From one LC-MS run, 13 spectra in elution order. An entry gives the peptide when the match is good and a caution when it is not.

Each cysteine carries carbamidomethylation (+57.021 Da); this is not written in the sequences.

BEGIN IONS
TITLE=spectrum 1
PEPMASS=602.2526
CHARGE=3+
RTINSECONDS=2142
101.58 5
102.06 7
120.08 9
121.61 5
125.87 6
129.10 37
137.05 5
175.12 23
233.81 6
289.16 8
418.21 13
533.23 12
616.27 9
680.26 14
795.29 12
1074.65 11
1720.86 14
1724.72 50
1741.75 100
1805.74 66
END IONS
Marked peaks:
102.06,immonium E
120.08,immonium F
175.12,y1+
289.16,y2+
418.21,y3+
533.23,y4+
616.27,y5-CH4SO+
680.26,y5+
795.29,y6+
Candidate peptides:
* KM[Oxidation]DKFETNDM[Oxidation]DENR - highly likely, 90%
Explained intensity: 26%

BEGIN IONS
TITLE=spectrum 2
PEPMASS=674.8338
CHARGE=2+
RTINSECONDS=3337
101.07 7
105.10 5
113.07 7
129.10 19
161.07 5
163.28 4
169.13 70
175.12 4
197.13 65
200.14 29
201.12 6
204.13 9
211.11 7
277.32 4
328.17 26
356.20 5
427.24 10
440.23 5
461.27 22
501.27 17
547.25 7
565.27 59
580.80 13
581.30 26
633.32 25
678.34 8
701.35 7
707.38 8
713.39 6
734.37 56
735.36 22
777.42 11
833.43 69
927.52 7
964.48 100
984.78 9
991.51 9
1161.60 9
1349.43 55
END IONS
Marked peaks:
129.10,y1-H2O+
161.07,a2+
204.13,y2+
328.17,int MPV
427.24,int PVMV
461.27,y5+
580.80,y12++
633.32,y7+
734.37,y8+
833.43,y9+
964.48,y10+
Candidate peptides:
* GMPVMVTGDTGVGK - almost certain, 99%
Explained intensity: 43%

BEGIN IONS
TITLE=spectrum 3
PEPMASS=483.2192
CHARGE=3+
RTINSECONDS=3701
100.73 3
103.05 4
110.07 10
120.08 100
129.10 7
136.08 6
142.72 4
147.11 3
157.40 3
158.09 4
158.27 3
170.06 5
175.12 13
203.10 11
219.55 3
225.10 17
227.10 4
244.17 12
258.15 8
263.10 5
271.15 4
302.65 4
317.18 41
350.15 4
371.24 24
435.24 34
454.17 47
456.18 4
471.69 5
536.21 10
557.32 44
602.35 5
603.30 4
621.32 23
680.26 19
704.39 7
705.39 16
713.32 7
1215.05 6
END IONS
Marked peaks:
110.07,immonium H
120.08,immonium F
158.09,y1-NH3+
175.12,y1+
225.10,b2+
227.10,int PE
258.15,y2-CH4SO+
302.65,y4-NH3++
371.24,y3-CH4SO+
435.24,y3+
454.17,b4+
557.32,y4-CH4SO+
603.30,y4-H2O+
621.32,y4+
680.26,b6+
704.39,y5-CH4SO+
Candidate peptides:
* SHNDPEFWIM[Oxidation]R - almost certain, 99%
Explained intensity: 68%

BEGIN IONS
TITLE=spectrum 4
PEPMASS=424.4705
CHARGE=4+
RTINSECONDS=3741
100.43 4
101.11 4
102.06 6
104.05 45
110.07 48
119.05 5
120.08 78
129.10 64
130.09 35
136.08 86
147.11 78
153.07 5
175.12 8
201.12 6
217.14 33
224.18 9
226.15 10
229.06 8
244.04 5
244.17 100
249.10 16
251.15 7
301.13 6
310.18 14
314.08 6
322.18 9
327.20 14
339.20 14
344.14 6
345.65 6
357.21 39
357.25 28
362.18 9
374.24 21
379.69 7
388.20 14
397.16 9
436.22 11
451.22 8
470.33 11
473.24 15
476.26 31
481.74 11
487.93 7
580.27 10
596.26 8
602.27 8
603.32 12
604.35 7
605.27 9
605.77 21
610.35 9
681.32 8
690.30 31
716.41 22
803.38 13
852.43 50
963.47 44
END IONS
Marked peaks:
101.11,a1+
102.06,immonium E
104.05,immonium M
110.07,immonium H
129.10,y1-H2O+
130.09,y1-NH3+
136.08,immonium Y
147.11,y1+
224.18,b2-H2O+
251.15,int HL
310.18,y2+
339.20,b3-H2O+
357.21,b3+
397.16,int MQH
473.24,y3+
481.74,b8-H2O++
602.27,y4+
852.43,y6+
963.47,b8-NH3+
Candidate peptides:
* KLDINMQHLEYYK - almost certain, 99%
Explained intensity: 48%

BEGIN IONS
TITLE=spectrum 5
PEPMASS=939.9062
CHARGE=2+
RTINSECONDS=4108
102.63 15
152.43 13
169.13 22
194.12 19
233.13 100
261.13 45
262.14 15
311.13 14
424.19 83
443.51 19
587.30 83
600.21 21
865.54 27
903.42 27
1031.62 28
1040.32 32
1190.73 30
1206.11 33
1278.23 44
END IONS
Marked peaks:
233.13,a2+
261.13,b2+
262.14,y2+
424.19,b3+
587.30,y5+
Candidate peptides:
* M[Oxidation]IYFVDDM[Oxidation]NMPEVDK - about even, 55%
* M[Oxidation]IYFVDDMNM[Oxidation]PEVDK - less likely, 35%
The site of the modification is ambiguous.

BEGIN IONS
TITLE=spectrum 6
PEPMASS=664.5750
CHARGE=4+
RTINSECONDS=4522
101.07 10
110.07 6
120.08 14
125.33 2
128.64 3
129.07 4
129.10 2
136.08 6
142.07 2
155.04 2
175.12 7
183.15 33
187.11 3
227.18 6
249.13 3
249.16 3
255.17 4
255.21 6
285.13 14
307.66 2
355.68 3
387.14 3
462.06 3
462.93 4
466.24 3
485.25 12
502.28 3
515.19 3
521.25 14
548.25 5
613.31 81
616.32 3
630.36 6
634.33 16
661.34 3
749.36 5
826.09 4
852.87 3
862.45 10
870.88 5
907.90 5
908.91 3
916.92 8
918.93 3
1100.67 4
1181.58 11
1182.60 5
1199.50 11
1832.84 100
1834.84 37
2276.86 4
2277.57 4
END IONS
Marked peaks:
101.07,immonium Q
110.07,immonium H
120.08,immonium F
136.08,immonium Y
175.12,y1+
285.13,b2+
355.68,b6++
387.14,int PCE
485.25,b4+
515.19,int PCEQ
521.25,y5+
613.31,b5+
616.32,y6-H2O+
634.33,y6+
749.36,y7+
862.45,y8+
916.92,y16++
1832.84,y16+
Candidate peptides:
* HFTVQPIPCEQHGYVLDLGSMAR - almost certain, 99%
Explained intensity: 61%

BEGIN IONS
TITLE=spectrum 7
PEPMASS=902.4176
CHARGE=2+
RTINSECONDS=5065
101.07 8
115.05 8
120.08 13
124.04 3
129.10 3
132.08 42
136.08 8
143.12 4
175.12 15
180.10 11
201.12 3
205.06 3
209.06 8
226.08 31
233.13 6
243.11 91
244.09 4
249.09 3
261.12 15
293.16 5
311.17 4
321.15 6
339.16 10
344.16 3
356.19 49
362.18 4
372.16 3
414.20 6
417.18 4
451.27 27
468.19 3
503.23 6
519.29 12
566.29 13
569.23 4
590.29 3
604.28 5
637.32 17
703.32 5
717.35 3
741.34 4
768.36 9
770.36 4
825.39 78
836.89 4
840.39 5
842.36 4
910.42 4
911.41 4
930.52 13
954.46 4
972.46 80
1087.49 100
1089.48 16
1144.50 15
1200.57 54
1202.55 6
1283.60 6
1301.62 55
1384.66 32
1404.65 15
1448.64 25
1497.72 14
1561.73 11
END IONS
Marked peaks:
101.07,immonium Q
120.08,immonium F
136.08,immonium Y
175.12,y1+
226.08,b2-NH3+
233.13,int LM[Oxidation]-CO
243.11,b2+
249.09,int M[Oxidation]T
261.12,int LM[Oxidation]
339.16,b3-NH3+
344.16,int LM[Oxidation]T-H2O
356.19,b3+
362.18,int LM[Oxidation]T
451.27,y3+
503.23,b4+
566.29,y4+
604.28,b5+
637.32,y5+
717.35,b6+
768.36,y6+
825.39,y7+
836.89,y14-NH3++
954.46,y8-H2O+
972.46,y8+
1087.49,y9+
1200.57,y10+
1283.60,y11-H2O+
1301.62,y11+
1384.66,y12-CH4SO+
1448.64,y12+
1561.73,y13+
Candidate peptides:
* NQLM[Oxidation]TLDFGMADYLR - highly likely, 90%
Explained intensity: 76%

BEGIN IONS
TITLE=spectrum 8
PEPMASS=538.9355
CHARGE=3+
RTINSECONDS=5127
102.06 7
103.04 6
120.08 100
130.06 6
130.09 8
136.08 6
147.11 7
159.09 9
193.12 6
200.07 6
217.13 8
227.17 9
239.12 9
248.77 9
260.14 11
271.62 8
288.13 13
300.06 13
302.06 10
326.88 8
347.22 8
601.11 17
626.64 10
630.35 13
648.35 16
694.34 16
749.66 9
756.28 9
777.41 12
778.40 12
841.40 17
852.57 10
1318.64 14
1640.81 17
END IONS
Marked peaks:
102.06,immonium E
120.08,immonium F
130.09,y1-NH3+
147.11,y1+
159.09,immonium W
260.14,a2+
288.13,b2+
347.22,y3+
630.35,y6-CH4SO+
694.34,y6+
777.41,y7-CH4SO+
Candidate peptides:
* TWEPFIFM[Oxidation]EASLK - highly likely, 90%
Explained intensity: 46%

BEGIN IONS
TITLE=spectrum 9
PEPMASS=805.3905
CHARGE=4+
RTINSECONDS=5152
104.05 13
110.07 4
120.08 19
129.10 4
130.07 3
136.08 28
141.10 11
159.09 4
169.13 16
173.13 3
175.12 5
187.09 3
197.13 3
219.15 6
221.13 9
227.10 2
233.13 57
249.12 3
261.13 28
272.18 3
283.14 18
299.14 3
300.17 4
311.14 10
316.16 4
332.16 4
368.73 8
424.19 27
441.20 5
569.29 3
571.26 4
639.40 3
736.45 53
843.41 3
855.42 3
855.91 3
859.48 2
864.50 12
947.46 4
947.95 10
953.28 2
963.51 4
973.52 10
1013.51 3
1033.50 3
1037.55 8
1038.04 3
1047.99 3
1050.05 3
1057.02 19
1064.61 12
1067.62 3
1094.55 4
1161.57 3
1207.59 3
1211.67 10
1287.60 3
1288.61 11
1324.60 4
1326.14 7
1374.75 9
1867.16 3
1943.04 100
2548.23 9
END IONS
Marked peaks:
104.05,immonium M
110.07,immonium H
120.08,immonium F
136.08,immonium Y
175.12,y1+
197.13,b2-CH4SO+
221.13,int FT-CO
227.10,int PE
233.13,a2+
249.12,int FT
261.13,b2+
283.14,int YF-CO
311.14,int YF
368.73,y6++
424.19,b3+
441.20,int PEVD
569.29,int PEVDK
571.26,b4+
639.40,y5+
736.45,y6+
864.50,y7+
963.51,y16-NH3++
1037.55,y17++
1064.61,y9+
1094.55,y18++
1211.67,y10+
1374.75,y11+
1943.04,y16+
Candidate peptides:
* M[Oxidation]IYFVDDMNMPEVDKYFTVQPHTLIR - almost certain, 99%
Explained intensity: 71%

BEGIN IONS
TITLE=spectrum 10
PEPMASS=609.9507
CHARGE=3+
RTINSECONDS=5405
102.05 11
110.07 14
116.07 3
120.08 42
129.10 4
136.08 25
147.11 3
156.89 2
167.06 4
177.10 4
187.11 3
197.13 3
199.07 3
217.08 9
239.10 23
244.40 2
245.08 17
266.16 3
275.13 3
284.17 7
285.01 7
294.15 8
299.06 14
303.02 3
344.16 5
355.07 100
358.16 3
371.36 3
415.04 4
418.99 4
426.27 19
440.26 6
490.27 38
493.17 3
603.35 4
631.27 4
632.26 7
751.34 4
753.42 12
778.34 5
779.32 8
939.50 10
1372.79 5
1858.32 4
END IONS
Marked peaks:
102.05,immonium E
129.10,y1-H2O+
136.08,immonium Y
147.11,y1+
217.08,a2+
245.08,b2+
294.15,y2+
344.16,int PVM[Oxidation]
358.16,b3+
426.27,y4-CH4SO+
490.27,y4+
603.35,y5+
Candidate peptides:
* DELDEMYSELIPVM[Oxidation]K - highly likely, 90%
Explained intensity: 31%

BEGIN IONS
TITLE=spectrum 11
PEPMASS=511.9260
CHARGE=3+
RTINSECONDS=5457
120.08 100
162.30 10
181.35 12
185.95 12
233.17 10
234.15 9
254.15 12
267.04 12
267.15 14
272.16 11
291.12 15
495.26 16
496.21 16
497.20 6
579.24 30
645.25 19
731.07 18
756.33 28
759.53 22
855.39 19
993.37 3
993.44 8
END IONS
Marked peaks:
120.08,immonium F
234.15,y2+
254.15,b3-H2O+
272.16,b3+
496.21,y4+
756.33,y6+
Candidate peptides:
* ASILFFVLM[Oxidation]DM[Oxidation]SK - highly likely, 90%
Explained intensity: 44%

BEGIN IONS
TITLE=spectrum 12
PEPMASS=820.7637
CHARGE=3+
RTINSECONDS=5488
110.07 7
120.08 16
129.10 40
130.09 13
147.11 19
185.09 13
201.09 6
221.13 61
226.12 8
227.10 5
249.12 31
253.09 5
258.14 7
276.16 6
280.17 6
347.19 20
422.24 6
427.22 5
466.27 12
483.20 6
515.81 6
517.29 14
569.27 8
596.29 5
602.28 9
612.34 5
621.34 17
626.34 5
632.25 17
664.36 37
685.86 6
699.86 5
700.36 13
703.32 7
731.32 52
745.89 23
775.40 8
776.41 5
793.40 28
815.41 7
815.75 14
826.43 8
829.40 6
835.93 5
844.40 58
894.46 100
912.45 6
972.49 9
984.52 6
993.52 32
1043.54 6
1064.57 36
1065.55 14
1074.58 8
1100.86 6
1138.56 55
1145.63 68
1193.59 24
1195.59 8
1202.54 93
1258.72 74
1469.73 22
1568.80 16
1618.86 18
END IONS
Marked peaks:
110.07,immonium H
120.08,immonium F
129.10,y1-H2O+
130.09,y1-NH3+
147.11,y1+
226.12,b2-NH3+
422.24,y4+
466.27,b8++
515.81,b9++
569.27,y5+
621.34,b11-NH3++
1145.63,b10+
1202.54,y10+
1258.72,b11+
Candidate peptides:
* NKKPHLNVVDLPEM[Oxidation]FLM[Oxidation]GAFK - highly likely, 90%
Explained intensity: 31%
Apparently also in the isolation window: TFMDHVLKPSIEAVTEFGLAEK/3 at m/z 821.43, with b2+ 249.12, y2+ 276.16, y3+ 347.19, y5+ 517.29, b5+ 632.25, y6+ 664.36, b6+ 731.32, y7+ 793.40, b7+ 844.40, y8+ 894.46, b8+ 972.49, y9+ 993.52, y11+ 1193.59, b13+ 1469.73, b14+ 1568.80, y15+ 1618.86

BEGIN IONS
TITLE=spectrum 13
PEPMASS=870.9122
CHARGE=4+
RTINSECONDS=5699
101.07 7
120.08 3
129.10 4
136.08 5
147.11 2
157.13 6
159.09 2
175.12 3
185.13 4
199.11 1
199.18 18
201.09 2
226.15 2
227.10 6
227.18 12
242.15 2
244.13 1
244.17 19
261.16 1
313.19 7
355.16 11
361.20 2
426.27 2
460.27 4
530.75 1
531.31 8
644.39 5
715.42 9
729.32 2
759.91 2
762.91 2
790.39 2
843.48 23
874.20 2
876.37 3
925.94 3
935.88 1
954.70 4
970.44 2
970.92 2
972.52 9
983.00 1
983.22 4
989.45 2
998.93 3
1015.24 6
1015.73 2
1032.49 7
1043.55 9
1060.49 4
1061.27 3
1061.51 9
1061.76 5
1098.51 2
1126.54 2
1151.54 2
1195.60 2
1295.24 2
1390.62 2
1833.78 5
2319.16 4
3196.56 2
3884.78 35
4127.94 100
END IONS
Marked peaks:
101.07,immonium Q
136.08,immonium Y
157.13,a2+
159.09,immonium W
175.12,y1+
185.13,b2+
313.19,b3+
355.16,int PEQ
361.20,y2+
426.27,b4+
460.27,y3+
531.31,y4+
644.39,y5+
715.42,y6+
843.48,y8+
972.52,y9+
1032.49,b9-H2O+
1043.55,y10+
Candidate peptides:
* ALQLQGM[Oxidation]YEVHVDSM[Oxidation]DYPEQAAEGAALAVWR - highly likely, 90%
Explained intensity: 29%

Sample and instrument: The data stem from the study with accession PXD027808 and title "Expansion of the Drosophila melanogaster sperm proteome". Organism of origin: Drosophila melanogaster. Sample details: strain: w1118; material: sperm from seminal vesicles; time: 7 days old; medium: cornmeal medium. Digested with trypsin. Measurements were performed with Q Exactive as the instrument.